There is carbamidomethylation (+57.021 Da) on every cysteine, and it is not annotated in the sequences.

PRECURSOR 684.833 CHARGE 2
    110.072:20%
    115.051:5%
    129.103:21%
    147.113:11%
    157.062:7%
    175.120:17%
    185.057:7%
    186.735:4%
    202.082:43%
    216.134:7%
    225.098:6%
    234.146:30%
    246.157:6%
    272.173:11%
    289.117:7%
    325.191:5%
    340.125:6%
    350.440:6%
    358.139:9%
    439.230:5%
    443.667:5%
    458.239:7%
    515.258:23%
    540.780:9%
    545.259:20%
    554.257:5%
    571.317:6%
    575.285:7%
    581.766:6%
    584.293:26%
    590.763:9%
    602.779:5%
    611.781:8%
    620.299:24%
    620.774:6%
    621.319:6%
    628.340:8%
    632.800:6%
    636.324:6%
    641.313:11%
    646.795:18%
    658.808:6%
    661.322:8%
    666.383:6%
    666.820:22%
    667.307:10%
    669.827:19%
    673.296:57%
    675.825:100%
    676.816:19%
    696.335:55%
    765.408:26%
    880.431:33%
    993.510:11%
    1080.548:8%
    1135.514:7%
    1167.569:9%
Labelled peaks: 110.072 [H immonium], 129.103 [y1-H2O], 147.113 [y1], 185.057 [b2-NH3], 202.082 [b2], 216.134 [y2-H2O], 225.098 [int SH], 234.146 [y2], 289.117 [b3], 358.139 [b4-H2O], 458.239 [y4], 515.258 [y5], 540.780 [y10++], 575.285 [y11-H2O++], 584.293 [y11++], 602.779 [b12-H2O++], 611.781 [b12++], 628.340 [y6], 632.800 [y12-NH3++], 641.313 [y12++], 675.825 [prec-H2O++], 765.408 [y7], 880.431 [y8], 993.510 [y9], 1080.548 [y10], 1135.514 [b11], 1167.569 [y11]
Potential peptides:
1. SNSSIDHLGSHSK - 0.99
PTMs: none
Formula: C55H89N19O22
Calculated mass: 1367.6430 Da
Explained intensity: 55%
Bond coverage: 11 of 12
Protein's organism: Homo sapiens
Residues the ladder does not order: S10-H11

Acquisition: Organism of origin: Homo sapiens. Conditions of this sample: material: cell line; strain: IGROV1CP. The protease here was trypsin. MS2 fragmentation method: HCD.